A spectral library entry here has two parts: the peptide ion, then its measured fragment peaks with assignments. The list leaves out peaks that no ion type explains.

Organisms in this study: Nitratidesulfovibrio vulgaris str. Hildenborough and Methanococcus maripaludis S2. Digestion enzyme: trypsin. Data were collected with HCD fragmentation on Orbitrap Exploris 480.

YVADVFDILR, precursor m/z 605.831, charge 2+
[
136.076;48.6 <imm. Y>
171.113;1.1 <internal-VA>
175.119;4.0 <y1>
235.145;70.1 <a2>
263.140;21.0 <b2>
286.141;3.7 <internal-VAD>
288.204;1.5 <y2>
334.178;2.2 <b3>
401.288;8.7 <y3>
449.206;4.7 <b4>
516.315;5.6 <y4>
663.385;20.8 <y5>
762.454;21.3 <y6>
877.482;21.3 <y7>
930.509;1.3 <y8-H2O>
948.519;100.0 <y8>
1047.587;8.6 <y9>
]
Confidence: confident

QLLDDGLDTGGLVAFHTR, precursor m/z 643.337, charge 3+
[
101.071;7.1 <a1>
110.072;6.8 <imm. H>
120.081;8.9 <imm. F>
143.118;8.7 <internal-GL-CO>
171.114;8.1 <internal-GL>
175.119;10.7 <y1>
214.156;44.3 <a2>
224.140;6.4 <b2-H2O>
228.135;11.5 <internal-GGL>
229.118;11.0 <internal-LD>
242.151;17.7 <b2>
276.168;14.3 <y2>
286.141;7.1 <internal-DGL>
288.084;12.3 <internal-DDG>
316.171;8.7 <y5^2+>
338.209;7.6 <b3-NH3>
344.147;7.2 <internal-LDD>
355.237;8.4 <b3>
365.704;12.9 <y6^2+>
401.169;13.8 <internal-LDDG>
413.227;25.2 <y3>
479.270;8.4 <y9^2+>
529.794;15.6 <y10^2+>
560.296;42.3 <y4>
567.281;8.1 <b5-H2O>
587.307;21.1 <y11^2+>
624.300;9.9 <b6-H2O>
625.280;6.4 <b6-NH3>
631.333;100.0 <y5>
637.334;8.3 <prec-H2O^3+>
672.362;16.3 <y13^2+>
729.871;13.7 <y14^2+>
730.401;73.7 <y6>
778.388;7.1 <y15-H2O^2+>
787.387;18.9 <y15^2+>
843.491;13.7 <y7>
843.933;16.3 <y16^2+>
852.410;14.4 <b8-H2O>
900.506;25.9 <y8>
957.531;47.1 <y9>
1058.578;24.0 <y10>
1067.502;23.3 <b11-H2O>
1085.525;10.1 <b11>
1173.608;28.5 <y11>
1180.593;11.7 <b12-H2O>
]
Confidence: confident

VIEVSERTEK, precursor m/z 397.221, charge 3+
[
102.055;10.0 <imm. E>
129.102;74.2 <y1-H2O>
130.087;20.1 <y1-NH3>
147.113;32.9 <y1>
185.165;79.0 <a2>
201.124;51.7 <internal-EV-CO>
211.110;4.9 <internal-EV-H2O>
213.161;11.7 <b2>
215.139;19.4 <internal-IE-CO>
229.119;8.0 <internal-EV>
243.134;22.6 <internal-IE>
258.146;6.6 <y2-H2O>
276.157;8.2 <y2>
375.195;15.3 <y6^2+>
424.728;29.6 <y7^2+>
480.244;85.5 <y8-H2O^2+>
489.248;55.5 <y8^2+>
533.306;19.0 <y4>
545.791;33.3 <y9^2+>
644.341;4.2 <y5-H2O>
662.349;17.6 <y5>
731.370;10.4 <y6-H2O>
732.360;9.3 <y6-NH3>
749.380;100.0 <y6>
830.443;4.4 <y7-H2O>
848.448;38.7 <y7>
977.493;19.5 <y8>
]
Confidence: confident

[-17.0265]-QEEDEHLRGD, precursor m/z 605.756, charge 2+
[
102.055;31.6 <imm. E>
110.072;91.1 <imm. H>
241.082;30.1 <b2>
299.162;48.4 <y5^2+>
347.169;64.9 <y3>
354.677;36.2 <y6-H2O^2+>
363.681;32.7 <y6^2+>
421.196;48.5 <y7^2+>
460.253;100.0 <y4>
476.709;35.0 <y8-H2O^2+>
485.152;26.7 <b4>
485.717;32.8 <y8^2+>
510.725;49.5 <b8^2+>
596.744;95.8 <prec-H2O^2+>
723.264;27.8 <a6>
726.352;33.9 <y6>
751.258;39.3 <b6>
841.390;32.8 <y7>
]
Confidence: confident